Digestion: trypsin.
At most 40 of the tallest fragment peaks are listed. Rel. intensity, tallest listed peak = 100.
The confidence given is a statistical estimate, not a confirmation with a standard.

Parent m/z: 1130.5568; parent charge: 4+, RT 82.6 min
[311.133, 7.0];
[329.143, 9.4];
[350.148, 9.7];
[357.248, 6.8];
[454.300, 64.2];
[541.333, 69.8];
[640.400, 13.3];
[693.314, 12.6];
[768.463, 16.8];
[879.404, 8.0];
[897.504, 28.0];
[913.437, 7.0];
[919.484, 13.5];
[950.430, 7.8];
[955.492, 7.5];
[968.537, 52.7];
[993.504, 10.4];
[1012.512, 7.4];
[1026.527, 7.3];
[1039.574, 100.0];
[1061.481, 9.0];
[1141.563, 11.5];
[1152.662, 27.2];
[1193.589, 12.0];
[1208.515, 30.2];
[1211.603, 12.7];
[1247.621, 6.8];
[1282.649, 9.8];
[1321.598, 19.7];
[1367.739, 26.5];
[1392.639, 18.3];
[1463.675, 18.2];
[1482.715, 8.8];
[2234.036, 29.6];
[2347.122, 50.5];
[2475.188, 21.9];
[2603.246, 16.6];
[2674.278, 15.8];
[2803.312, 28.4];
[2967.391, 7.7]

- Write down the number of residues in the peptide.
  A total of 40 residues.

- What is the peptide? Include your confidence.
  #1 TNSFKDWAEELAAFSQSAHLLQQAEYWSQIAAEQVSPLPK (0.99)

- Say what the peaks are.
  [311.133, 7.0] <int. QAE-H2O>;
[329.143, 9.4] <int. QAE>;
[350.148, 9.7] <int. YW>;
[357.248, 6.8] <y3>;
[454.300, 64.2] <y4>;
[541.333, 69.8] <y5>;
[640.400, 13.3] <y6>;
[693.314, 12.6] <b6>;
[768.463, 16.8] <y7>;
[879.404, 8.0] <b7>;
[897.504, 28.0] <y8>;
[913.437, 7.0] <?>;
[919.484, 13.5] <?>;
[950.430, 7.8] <b8>;
[955.492, 7.5] <?>;
[968.537, 52.7] <y9>;
[993.504, 10.4] <?>;
[1012.512, 7.4] <?>;
[1026.527, 7.3] <?>;
[1039.574, 100.0] <y10>;
[1061.481, 9.0] <?>;
[1141.563, 11.5] <?>;
[1152.662, 27.2] <y11>;
[1193.589, 12.0] <?>;
[1208.515, 30.2] <b10>;
[1211.603, 12.7] <?>;
[1247.621, 6.8] <?>;
[1282.649, 9.8] <?>;
[1321.598, 19.7] <b11>;
[1367.739, 26.5] <y13>;
[1392.639, 18.3] <b12>;
[1463.675, 18.2] <b13>;
[1482.715, 8.8] <?>;
[2234.036, 29.6] <b20>;
[2347.122, 50.5] <b21>;
[2475.188, 21.9] <b22>;
[2603.246, 16.6] <b23>;
[2674.278, 15.8] <b24>;
[2803.312, 28.4] <b25>;
[2967.391, 7.7] <?>

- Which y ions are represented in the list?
  y3, y4, y5, y6, y7, y8, y9, y10, y11 and y13.